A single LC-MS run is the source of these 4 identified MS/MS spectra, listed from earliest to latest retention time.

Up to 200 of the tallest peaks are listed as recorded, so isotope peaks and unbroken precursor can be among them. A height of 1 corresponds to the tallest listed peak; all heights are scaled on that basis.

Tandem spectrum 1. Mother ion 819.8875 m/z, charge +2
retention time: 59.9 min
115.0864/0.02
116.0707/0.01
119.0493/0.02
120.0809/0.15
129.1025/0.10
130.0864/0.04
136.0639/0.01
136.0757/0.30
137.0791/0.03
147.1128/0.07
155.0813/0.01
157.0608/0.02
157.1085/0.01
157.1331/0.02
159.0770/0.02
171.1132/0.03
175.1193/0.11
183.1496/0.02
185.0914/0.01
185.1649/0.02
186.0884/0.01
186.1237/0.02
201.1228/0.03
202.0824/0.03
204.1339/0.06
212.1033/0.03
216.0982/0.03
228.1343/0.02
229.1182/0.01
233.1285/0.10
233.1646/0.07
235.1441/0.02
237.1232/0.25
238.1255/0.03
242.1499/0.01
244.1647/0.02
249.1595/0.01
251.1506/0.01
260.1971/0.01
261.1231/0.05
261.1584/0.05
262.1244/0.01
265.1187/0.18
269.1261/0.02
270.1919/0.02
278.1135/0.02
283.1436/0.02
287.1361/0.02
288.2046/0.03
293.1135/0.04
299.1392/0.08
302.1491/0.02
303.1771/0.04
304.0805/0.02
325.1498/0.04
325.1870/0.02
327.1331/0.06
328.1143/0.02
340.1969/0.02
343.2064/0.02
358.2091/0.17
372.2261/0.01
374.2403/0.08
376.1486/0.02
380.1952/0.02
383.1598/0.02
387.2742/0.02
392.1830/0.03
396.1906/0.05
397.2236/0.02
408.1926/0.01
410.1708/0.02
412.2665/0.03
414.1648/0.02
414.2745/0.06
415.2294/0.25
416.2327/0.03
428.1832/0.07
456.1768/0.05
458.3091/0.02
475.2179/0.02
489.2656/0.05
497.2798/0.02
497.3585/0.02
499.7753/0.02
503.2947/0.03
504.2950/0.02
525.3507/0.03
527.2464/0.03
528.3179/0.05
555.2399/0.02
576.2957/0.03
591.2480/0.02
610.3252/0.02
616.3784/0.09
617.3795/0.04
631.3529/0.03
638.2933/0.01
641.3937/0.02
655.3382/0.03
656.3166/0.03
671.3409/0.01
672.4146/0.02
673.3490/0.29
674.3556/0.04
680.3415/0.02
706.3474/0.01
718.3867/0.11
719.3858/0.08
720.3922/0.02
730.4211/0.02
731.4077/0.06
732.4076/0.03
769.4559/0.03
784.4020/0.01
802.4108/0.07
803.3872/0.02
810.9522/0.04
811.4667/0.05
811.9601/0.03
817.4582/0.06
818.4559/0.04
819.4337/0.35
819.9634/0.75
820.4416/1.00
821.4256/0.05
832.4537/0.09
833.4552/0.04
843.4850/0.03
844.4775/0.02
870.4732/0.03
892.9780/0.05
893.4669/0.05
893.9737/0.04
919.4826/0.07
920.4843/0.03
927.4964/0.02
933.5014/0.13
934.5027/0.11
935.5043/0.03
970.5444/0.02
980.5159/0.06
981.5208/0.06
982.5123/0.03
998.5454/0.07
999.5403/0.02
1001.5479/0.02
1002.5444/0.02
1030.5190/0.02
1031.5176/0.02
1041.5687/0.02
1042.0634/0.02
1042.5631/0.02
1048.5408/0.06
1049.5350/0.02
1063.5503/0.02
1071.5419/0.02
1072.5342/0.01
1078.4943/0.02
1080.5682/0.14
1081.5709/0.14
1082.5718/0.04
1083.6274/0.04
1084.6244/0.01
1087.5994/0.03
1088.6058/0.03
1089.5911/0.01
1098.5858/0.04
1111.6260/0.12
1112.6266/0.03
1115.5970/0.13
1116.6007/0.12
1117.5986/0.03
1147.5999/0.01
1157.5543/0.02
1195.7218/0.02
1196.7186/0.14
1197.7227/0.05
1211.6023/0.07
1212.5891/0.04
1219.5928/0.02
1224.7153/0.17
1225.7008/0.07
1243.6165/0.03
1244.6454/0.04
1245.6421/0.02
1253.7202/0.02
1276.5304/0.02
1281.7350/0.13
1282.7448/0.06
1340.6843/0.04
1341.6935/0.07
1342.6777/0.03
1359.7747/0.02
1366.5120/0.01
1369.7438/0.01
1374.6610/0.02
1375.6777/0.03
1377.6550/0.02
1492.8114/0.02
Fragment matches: 120.0809 is immonium F | 129.1025 is y1-H2O | 130.0864 is y1-NH3 | 136.0757 is immonium Y | 137.0791 is immonium Y+i | 147.1128 is y1 | 237.1232 is a2 | 238.1255 is a2+i | 260.1971 is y2 | 265.1187 is b2 | 374.2403 is y3 | 392.1830 is int(YEV) | 410.1708 is b3-H2O | 414.1648 is int(PSN[Deamidated]N) | 428.1832 is b3 | 456.1768 is int(YYE) | 489.2656 is y4 | 527.2464 is int(PSN[Deamidated]NL) | 576.2957 is y5 | 591.2480 is b4 | 655.3382 is y6-H2O | 656.3166 is y6-NH3 | 673.3490 is y6 | 674.3556 is y6+i | 802.4108 is y7-H2O | 803.3872 is y7-NH3 | 919.4826 is y8 | 920.4843 is y8+i | 1030.5190 is y9-H2O | 1031.5176 is y9-H2O+i | 1048.5408 is y9 | 1049.5350 is y9+i | 1211.6023 is y10 | 1374.6610 is y11
First choice: TYYYEVFPSN[Deamidated]NLK
Match confidence: 95%
Mass error: -0.5 ppm
Backbone bonds with an ion: 10 of 12

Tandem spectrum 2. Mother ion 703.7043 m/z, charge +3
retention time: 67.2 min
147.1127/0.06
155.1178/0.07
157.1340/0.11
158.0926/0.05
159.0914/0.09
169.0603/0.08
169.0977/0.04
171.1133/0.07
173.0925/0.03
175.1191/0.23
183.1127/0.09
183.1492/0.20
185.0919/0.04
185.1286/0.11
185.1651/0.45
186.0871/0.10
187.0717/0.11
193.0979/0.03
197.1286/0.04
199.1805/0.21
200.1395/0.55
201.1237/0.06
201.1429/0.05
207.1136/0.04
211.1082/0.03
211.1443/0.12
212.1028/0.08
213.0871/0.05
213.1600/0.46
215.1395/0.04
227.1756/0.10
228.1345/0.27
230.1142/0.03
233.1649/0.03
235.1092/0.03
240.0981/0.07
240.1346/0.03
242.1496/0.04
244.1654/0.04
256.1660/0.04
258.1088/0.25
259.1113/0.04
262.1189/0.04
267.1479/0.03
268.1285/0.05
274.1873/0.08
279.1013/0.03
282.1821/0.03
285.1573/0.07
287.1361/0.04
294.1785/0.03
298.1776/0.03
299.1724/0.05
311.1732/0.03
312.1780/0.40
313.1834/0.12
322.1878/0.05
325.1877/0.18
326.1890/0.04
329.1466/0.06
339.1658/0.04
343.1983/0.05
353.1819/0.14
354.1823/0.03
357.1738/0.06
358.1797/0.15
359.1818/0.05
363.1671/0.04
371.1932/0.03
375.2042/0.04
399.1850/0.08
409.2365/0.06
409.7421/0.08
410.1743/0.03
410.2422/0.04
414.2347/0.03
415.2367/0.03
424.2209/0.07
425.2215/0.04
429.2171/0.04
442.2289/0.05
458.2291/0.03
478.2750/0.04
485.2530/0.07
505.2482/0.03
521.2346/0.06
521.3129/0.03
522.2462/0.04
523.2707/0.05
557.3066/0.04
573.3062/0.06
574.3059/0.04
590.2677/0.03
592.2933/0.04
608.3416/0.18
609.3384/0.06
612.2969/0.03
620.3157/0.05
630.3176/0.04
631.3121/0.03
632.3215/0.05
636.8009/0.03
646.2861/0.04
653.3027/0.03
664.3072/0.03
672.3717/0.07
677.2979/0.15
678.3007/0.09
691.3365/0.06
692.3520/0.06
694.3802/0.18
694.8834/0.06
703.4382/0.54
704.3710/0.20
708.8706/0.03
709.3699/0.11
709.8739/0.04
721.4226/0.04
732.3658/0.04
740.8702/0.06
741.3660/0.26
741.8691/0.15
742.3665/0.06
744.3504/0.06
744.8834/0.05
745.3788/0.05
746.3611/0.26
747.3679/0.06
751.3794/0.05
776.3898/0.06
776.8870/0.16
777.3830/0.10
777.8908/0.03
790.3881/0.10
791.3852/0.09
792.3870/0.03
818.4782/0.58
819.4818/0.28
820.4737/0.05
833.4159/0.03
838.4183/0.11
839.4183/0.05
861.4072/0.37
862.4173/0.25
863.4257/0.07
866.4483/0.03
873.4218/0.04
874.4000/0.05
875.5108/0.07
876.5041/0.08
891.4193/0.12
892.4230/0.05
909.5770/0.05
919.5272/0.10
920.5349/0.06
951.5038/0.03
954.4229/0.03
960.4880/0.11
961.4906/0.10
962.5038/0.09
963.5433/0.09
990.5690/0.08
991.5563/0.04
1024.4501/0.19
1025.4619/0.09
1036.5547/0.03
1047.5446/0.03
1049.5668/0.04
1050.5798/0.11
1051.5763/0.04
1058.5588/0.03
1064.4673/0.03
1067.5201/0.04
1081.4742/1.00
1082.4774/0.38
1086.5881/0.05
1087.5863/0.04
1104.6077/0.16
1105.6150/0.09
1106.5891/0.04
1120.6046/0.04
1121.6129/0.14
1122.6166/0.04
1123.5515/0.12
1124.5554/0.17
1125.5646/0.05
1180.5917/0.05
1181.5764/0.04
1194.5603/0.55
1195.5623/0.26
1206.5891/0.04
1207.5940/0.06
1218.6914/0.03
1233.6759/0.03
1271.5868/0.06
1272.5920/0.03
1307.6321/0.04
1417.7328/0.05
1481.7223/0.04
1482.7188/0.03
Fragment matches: 158.0926 is y1-NH3 | 169.0603 is b2-H2O | 175.1191 is y1 | 187.0717 is b2 | 230.1142 is a3 | 240.0981 is b3-H2O | 242.1496 is int(GAI) | 256.1660 is int(AIA) | 258.1088 is b3 | 259.1113 is b3+i | 282.1821 is int(IAP) | 312.1780 is y2 | 313.1834 is y2+i | 343.1983 is a4 | 353.1819 is b4-H2O | 354.1823 is b4-H2O+i | 358.1797 is int(PIM[Oxidation]) | 359.1818 is int(PIM[Oxidation])+i | 371.1932 is b4 | 410.1743 is y3-NH3 | 414.2347 is a5 | 424.2209 is b5-H2O | 425.2215 is b5-H2O+i | 429.2171 is int(APIM[Oxidation]) | 442.2289 is b5 | 590.2677 is y4 | 608.3416 is b7-H2O | 620.3157 is int(PIM[Oxidation]YV) | 677.2979 is y5 | 678.3007 is y5+i | 708.8706 is y12-CH4SO(2+) | 709.3699 is y12-CH4SO(2+)+i | 709.8739 is y12-CH4SO(2+)+2i | 740.8702 is y12(2+) | 741.3660 is y12(2+)+i | 741.8691 is y12(2+)+2i | 742.3665 is y12(2+)+3i | 776.3898 is y13(2+) | 776.8870 is y13(2+)+i | 777.3830 is y13(2+)+2i | 777.8908 is y13(2+)+3i | 790.3881 is y6 | 791.3852 is y6+i | 792.3870 is y6+2i | 818.4782 is b9-H2O | 819.4818 is b9-H2O+i | 919.5272 is b10-CH4SO | 920.5349 is b10-CH4SO+i | 951.5038 is y17-H2O(2+) | 960.4880 is y8 | 961.4906 is y8+i | 1123.5515 is y9 | 1124.5554 is y9+i | 1125.5646 is y9+2i | 1206.5891 is y10-CH4SO | 1207.5940 is y10-CH4SO+i
First choice: EGAIAIAPIM[Oxidation]YVALSYDHR via the M+3 peak
Match confidence: 90%
Backbone bonds with an ion: 13 of 18

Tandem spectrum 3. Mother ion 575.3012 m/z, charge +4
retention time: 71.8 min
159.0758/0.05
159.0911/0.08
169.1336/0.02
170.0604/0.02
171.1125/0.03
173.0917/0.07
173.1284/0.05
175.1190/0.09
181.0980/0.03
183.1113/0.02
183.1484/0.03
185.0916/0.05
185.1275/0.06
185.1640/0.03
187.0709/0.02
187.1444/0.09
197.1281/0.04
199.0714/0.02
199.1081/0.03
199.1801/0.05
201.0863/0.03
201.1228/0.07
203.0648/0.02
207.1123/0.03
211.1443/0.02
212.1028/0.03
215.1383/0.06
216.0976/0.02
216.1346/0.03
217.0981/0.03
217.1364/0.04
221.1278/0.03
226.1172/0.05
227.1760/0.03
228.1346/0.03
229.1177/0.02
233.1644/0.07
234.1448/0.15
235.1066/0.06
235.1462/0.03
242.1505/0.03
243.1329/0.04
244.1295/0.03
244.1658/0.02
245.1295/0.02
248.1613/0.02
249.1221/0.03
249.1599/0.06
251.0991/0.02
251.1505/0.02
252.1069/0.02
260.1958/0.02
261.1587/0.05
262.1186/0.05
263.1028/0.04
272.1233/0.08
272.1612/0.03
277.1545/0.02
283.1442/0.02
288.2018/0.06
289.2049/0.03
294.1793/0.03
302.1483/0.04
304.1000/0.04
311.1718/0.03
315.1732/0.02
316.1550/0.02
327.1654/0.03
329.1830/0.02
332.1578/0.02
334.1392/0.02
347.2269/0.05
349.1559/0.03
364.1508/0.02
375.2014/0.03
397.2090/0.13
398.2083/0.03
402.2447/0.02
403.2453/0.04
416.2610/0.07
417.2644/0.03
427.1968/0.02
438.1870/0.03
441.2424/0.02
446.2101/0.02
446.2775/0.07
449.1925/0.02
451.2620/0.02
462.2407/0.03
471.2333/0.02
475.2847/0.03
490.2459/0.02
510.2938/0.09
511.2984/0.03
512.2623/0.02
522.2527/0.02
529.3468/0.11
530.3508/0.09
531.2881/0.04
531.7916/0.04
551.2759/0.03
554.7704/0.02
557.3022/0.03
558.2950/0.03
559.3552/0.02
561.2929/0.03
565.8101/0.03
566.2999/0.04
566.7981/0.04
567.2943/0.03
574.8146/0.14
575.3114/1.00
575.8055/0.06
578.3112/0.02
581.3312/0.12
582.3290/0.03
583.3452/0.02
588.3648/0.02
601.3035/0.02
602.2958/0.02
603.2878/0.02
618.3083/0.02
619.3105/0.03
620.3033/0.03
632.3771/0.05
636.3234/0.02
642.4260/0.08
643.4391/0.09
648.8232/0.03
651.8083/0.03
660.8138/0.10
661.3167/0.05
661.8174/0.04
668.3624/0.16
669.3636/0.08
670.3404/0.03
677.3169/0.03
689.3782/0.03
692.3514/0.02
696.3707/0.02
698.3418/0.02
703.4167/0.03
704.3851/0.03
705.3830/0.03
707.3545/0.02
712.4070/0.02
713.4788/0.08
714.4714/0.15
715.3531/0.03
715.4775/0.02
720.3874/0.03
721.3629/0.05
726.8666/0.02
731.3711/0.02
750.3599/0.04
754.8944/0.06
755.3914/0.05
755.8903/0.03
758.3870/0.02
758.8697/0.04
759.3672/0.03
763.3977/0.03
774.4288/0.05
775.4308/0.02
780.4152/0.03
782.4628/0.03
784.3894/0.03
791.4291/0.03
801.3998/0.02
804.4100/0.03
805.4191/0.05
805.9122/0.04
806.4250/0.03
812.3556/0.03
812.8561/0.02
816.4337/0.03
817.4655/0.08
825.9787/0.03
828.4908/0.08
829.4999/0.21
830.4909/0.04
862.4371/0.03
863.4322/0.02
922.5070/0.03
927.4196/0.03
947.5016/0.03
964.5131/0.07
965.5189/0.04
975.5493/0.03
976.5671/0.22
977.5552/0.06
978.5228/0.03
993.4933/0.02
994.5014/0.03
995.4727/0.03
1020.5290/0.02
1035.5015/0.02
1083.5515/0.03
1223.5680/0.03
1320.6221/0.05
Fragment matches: 159.0911 is immonium W | 199.1081 is y3(2+) | 216.1346 is y2-H2O | 234.1448 is y2 | 235.1462 is y2+i | 397.2090 is y3 | 398.2083 is y3+i | 438.1870 is b3 | 510.2938 is y4 | 511.2984 is y4+i | 551.2759 is b4 | 581.3312 is y5 | 582.3290 is y5+i | 668.3624 is y6 | 669.3636 is y6+i | 698.3418 is b5 | 750.3599 is b12-NH3(2+) | 758.8697 is b12(2+) | 759.3672 is b12(2+)+i | 927.4196 is b7 | 964.5131 is y9-H2O | 965.5189 is y9-H2O+i
First choice: WNHIFNDKLFSNLSAIYSK via the M+1 peak
Match confidence: 90%
Backbone bonds with an ion: 10 of 18

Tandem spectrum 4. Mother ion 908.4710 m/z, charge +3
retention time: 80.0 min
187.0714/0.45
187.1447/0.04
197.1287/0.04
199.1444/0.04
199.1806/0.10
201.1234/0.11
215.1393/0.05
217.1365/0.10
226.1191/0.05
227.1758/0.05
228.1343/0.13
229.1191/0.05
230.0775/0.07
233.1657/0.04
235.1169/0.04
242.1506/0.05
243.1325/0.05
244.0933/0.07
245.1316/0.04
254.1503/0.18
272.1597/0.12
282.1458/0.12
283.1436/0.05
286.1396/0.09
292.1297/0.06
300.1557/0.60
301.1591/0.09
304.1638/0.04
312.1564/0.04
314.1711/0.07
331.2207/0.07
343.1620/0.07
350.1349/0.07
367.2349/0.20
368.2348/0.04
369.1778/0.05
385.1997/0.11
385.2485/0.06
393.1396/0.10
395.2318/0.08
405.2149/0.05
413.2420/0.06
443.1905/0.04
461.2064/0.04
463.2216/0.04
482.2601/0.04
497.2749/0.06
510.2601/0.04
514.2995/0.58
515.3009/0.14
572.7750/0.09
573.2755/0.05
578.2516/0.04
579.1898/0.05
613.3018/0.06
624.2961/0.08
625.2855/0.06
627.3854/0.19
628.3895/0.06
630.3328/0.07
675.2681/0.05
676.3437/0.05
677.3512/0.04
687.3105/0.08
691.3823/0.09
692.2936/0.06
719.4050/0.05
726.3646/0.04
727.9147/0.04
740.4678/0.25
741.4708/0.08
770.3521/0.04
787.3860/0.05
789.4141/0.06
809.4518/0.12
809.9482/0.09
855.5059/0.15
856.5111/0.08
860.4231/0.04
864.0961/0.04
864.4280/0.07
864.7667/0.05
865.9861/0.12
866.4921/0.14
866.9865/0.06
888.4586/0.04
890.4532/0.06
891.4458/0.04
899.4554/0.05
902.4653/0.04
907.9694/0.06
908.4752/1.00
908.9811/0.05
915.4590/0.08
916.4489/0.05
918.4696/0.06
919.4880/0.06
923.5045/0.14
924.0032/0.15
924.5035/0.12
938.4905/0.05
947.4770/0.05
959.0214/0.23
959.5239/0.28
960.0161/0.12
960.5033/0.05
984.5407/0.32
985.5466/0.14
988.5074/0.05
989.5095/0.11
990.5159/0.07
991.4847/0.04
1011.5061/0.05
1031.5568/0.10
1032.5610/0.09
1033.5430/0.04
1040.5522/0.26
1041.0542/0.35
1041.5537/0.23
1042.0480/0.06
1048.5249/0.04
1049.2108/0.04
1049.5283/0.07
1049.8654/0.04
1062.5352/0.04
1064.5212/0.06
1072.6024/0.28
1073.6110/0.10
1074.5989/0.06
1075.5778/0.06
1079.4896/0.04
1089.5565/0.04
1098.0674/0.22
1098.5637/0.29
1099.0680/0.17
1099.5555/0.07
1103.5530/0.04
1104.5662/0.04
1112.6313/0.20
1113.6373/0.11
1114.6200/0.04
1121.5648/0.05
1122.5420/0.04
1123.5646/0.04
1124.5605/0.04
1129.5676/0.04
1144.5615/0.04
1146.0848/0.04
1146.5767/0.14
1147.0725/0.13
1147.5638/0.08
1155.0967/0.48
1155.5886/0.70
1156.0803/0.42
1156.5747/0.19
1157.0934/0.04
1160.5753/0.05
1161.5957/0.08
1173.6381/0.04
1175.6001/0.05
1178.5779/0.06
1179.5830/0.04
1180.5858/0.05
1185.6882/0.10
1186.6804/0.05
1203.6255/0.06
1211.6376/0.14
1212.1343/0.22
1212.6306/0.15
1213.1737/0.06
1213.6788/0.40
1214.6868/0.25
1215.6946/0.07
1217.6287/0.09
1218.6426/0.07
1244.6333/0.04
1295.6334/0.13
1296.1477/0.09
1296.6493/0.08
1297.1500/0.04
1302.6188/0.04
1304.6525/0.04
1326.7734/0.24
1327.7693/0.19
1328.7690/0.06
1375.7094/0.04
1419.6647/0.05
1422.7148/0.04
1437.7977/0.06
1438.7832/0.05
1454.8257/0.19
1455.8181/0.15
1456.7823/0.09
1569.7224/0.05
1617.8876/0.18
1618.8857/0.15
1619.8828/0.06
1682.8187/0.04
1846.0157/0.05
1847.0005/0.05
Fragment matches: 187.0714 is b2 | 187.1447 is int(LT-CO) | 197.1287 is int(LT-H2O) | 199.1806 is int(LI-CO) | 201.1234 is int(DL-CO) | 215.1393 is int(LT) | 227.1758 is int(LI) | 228.1343 is int(IN) | 229.1191 is int(DL) | 230.0775 is int(ND) | 242.1506 is int(QL) | 243.1325 is int(LE) | 272.1597 is a3 | 282.1458 is b3-H2O | 292.1297 is int(YQ) | 300.1557 is b3 | 301.1591 is b3+i | 304.1638 is y2 | 343.1620 is int(IND) | 350.1349 is int(DYA) | 385.2485 is a4 | 393.1396 is int(NDY) | 395.2318 is b4-H2O | 405.2149 is int(LYQ) | 413.2420 is b4 | 463.2216 is int(YADL) | 497.2749 is y4-NH3 | 510.2601 is b5-NH3 | 514.2995 is y4 | 515.3009 is y4+i | 624.2961 is b6-H2O | 625.2855 is b6-NH3 | 627.3854 is y5 | 628.3895 is y5+i | 719.4050 is y12-NH3(2+) | 727.9147 is y12(2+) | 740.4678 is y6 | 741.4708 is y6+i | 809.4518 is y13(2+) | 809.9482 is y13(2+)+i | 855.5059 is y7 | 856.5111 is y7+i | 860.4231 is b15-H2O(2+) | 865.9861 is y14(2+) | 866.4921 is y14(2+)+i | 866.9865 is y14(2+)+2i | 923.5045 is y15(2+) | 924.0032 is y15(2+)+i | 924.5035 is y15(2+)+2i | 959.0214 is y16(2+) | 959.5239 is y16(2+)+i | 984.5407 is y8 | 985.5466 is y8+i | 991.4847 is b17(2+) | 1031.5568 is y17-H2O(2+) | 1040.5522 is y17(2+) | 1041.0542 is y17(2+)+i | 1041.5537 is y17(2+)+2i | 1042.0480 is y17(2+)+3i | 1089.5565 is y18-NH3(2+) | 1098.0674 is y18(2+) | 1098.5637 is y18(2+)+i | 1099.0680 is y18(2+)+2i | 1104.5662 is b19(2+) | 1112.6313 is y9 | 1113.6373 is y9+i | 1144.5615 is b20-NH3(2+) | 1146.0848 is y19-H2O(2+) | 1146.5767 is y19-NH3(2+) | 1147.0725 is y19-NH3(2+)+i | 1155.0967 is y19(2+) | 1155.5886 is y19(2+)+i | 1156.0803 is y19(2+)+2i | 1156.5747 is y19(2+)+3i | 1211.6376 is y20(2+) | 1212.1343 is y20(2+)+i | 1212.6306 is y20(2+)+2i | 1213.6788 is y10 | 1214.6868 is y10+i | 1215.6946 is y10+2i | 1326.7734 is y11 | 1327.7693 is y11+i | 1328.7690 is y11+2i | 1437.7977 is y12-NH3 | 1454.8257 is y12 | 1455.8181 is y12+i | 1617.8876 is y13 | 1618.8857 is y13+i | 1619.8828 is y13+2i | 1846.0157 is y15
First choice: EGLINDYADLYQLTKEDILPLER via the M+2 peak
Match confidence: 99%
Backbone bonds with an ion: 19 of 22

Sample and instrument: The biological material was derived from Maribacter sp. MAR_2009_72. Cells pelleted, bead-beating lysis, short SDS-PAGE run, in-gel trypsin digestion, C18 desalting; EASY-nLC 1200 with self-packed C18 column, 85 min gradient, Q Exactive HF data-dependent top 15 acquisition, label-free quantification. Recorded for this sample: strain: MAR_2009_72 (DSM 29384); material: cells; medium: HaHa_100V with 0.3 g/L casamino acids; treatment: galactose; dose: 2 g/L; time: harvest at OD600 0.25. The proteins had been digested by trypsin. The fragmentation method was HCD, and the measurements were made on Q Exactive HF.